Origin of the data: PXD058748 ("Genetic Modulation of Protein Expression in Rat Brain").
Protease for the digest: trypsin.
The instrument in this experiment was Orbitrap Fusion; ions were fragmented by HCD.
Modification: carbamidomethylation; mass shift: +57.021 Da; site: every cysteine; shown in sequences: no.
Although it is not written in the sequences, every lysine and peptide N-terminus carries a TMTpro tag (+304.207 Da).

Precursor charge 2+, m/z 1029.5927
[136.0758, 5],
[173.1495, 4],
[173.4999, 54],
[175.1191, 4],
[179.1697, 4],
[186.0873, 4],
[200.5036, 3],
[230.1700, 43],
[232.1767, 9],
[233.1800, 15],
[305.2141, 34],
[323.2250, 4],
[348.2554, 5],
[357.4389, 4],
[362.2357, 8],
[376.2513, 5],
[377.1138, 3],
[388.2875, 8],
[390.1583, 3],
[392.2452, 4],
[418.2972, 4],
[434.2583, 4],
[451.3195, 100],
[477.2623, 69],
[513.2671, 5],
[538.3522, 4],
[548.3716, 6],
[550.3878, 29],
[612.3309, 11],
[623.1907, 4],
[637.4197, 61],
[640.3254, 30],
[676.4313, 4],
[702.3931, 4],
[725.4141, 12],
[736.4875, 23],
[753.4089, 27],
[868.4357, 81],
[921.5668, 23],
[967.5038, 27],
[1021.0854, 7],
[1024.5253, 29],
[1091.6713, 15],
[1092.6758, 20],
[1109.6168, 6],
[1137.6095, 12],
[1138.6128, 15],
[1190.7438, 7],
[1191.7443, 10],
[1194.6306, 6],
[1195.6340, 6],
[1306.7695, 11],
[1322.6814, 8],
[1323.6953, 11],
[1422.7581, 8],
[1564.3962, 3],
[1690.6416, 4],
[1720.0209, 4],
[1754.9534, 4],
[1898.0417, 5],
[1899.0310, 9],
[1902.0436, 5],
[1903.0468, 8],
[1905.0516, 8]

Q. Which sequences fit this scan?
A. GDYLDVGIGQVSVK
Assignment confidence: 99%

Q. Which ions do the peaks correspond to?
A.
m/z 136.0758: Y immonium
m/z 186.0873: int. GQ
m/z 305.2141: whole tag
m/z 362.2357: b1
m/z 451.3195: y1
m/z 477.2623: b2
m/z 550.3878: y2
m/z 612.3309: a3
m/z 637.4197: y3
m/z 640.3254: b3
m/z 725.4141: a4
m/z 736.4875: y4
m/z 753.4089: b4
m/z 868.4357: b5
m/z 921.5668: y6
m/z 967.5038: b6
m/z 1024.5253: b7
m/z 1091.6713: y8
m/z 1092.6758: y8 M+1
m/z 1109.6168: a8
m/z 1137.6095: b8
m/z 1138.6128: b8 M+1
m/z 1190.7438: y9
m/z 1194.6306: b9
m/z 1195.6340: b9 M+1
m/z 1322.6814: b10
m/z 1323.6953: b10 M+1

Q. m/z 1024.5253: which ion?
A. The ion b7 gives the peak at m/z 1024.5253; it corresponds to the first 7 residues (GDYLDVG), charge 1+.